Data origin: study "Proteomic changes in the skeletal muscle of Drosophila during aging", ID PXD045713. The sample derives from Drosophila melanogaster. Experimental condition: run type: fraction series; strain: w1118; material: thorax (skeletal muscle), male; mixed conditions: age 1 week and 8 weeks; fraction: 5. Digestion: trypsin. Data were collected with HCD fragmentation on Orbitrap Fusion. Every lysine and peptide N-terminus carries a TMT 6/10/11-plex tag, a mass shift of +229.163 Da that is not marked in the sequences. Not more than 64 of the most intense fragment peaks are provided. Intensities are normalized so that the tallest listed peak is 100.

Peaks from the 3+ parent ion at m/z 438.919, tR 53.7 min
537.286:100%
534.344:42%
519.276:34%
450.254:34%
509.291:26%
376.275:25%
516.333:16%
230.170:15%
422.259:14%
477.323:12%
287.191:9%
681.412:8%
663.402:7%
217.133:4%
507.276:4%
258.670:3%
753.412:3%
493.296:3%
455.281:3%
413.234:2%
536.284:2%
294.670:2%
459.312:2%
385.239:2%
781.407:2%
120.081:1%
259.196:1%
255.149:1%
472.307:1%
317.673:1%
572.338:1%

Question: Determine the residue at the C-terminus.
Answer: Lysine, symbol K.

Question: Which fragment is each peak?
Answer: 376.275 (y1); 477.323 (y2); 534.344 (y3); 681.412 (y4); 287.191 (b1); 450.254 (b2); 537.286 (b3); 781.407 (b5); 459.312 (y2-H2O); 516.333 (y3-H2O); 258.670 (y3-H2O^2); 663.402 (y4-H2O); 519.276 (b3-H2O); 259.196 (a1); 422.259 (a2); 509.291 (a3); 753.412 (a5); 120.081 (immonium F); 230.170 (intact tag)

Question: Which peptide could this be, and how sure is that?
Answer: GYSPFGTK
Match confidence: near certain

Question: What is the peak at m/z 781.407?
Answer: m/z 781.407 corresponds to b5, i.e. the first 5 residues (GYSPF), charge 1+.

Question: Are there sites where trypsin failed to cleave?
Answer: The peptide contains none.